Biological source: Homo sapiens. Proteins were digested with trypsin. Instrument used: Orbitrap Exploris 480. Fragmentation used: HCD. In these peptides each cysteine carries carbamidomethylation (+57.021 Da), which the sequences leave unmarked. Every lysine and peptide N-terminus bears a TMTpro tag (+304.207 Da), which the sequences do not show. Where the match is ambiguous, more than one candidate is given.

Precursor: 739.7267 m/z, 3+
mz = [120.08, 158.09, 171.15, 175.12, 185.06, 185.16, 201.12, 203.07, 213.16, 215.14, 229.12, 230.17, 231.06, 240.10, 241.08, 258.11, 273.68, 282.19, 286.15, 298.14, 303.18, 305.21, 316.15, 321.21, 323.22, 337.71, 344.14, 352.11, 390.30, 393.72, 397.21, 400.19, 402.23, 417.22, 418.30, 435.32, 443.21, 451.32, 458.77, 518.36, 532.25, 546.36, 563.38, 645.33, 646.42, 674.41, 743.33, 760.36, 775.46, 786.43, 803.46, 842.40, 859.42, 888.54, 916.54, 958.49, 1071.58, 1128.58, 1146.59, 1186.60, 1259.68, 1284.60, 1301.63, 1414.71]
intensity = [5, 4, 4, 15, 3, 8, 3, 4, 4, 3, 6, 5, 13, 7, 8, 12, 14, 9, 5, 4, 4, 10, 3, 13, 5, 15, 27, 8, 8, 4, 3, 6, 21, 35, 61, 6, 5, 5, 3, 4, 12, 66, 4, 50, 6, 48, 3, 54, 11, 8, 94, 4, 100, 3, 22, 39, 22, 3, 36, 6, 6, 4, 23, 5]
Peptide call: LQQELDDLVVDLDNQR 99%
PTMs: only the fixed ones | Bonds covered: 15 of 15 | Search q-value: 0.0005 | Protein match: Myosin-11 (MYH11, P35749) | Taxon: Homo sapiens | Stretches of unproven order: none
What each peak is: y1-NH3 = 158.09; y1 = 175.12; LV-CO internal = 185.16; LD-CO internal = 201.12; DD-CO internal = 203.07; LV internal = 213.16; LD internal = 229.12; DD internal = 231.06; QE-H2O internal = 240.10; QE internal = 258.11; y2-NH3 = 286.15; y2 = 303.18; tag ion = 305.21; LDD internal = 344.14; a1 = 390.30; y3-NH3 = 400.19; y3 = 417.22; b1 = 418.30; DDLV internal = 443.21; a2 = 518.36; y4 = 532.25; b2 = 546.36; y5 = 645.33; a3 = 646.42; b3 = 674.41; y6-NH3 = 743.33; y6 = 760.36; a4 = 775.46; b4-NH3 = 786.43; b4 = 803.46; y7-NH3 = 842.40; y7 = 859.42; a5 = 888.54; b5 = 916.54; y8 = 958.49; y9 = 1071.58; b7-H2O = 1128.58; b7 = 1146.59; y10 = 1186.60; b8 = 1259.68; y11-NH3 = 1284.60; y11 = 1301.63; y12 = 1414.71